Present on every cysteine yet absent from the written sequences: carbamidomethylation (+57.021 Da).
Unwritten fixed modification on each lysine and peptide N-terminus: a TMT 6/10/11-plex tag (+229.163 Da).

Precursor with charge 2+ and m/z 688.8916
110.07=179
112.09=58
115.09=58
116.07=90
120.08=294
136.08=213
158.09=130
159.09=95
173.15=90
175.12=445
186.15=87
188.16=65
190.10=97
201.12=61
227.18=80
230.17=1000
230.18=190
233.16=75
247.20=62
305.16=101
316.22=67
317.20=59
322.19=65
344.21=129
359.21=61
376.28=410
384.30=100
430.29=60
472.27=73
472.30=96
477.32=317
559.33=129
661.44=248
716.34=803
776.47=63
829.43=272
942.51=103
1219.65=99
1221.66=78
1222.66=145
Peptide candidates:
* NQEDIILFR: confident, 99%
Theoretical neutral mass: 1375.7663 Da
Precursor error: +1.7 ppm
Matched intensity: 57%
Protein match: Regulator of nonsense transcripts 3B (UPF3B, Q9BZI7)
Location: 103-111
Organism: Homo sapiens
Observed mass: 1375.769 Da
Assignments: intact tag 230.17 | b4 716.34 | y1 175.12 | Imm-F 120.08 | b5 829.43 | y5 661.44 | y1-NH3 158.09 | b1 344.21 | b6 942.51 | y2-NH3 305.16 | int(II) 227.18 | b2 472.27 | a1 316.22 | y2 322.19 | y6 776.47 | Imm-R-NH3 112.09

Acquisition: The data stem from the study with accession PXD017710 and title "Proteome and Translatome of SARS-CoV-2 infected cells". Source species: Homo sapiens. The proteins were cleaved with trypsin. MS2 spectra: HCD, acquired on Q Exactive HF.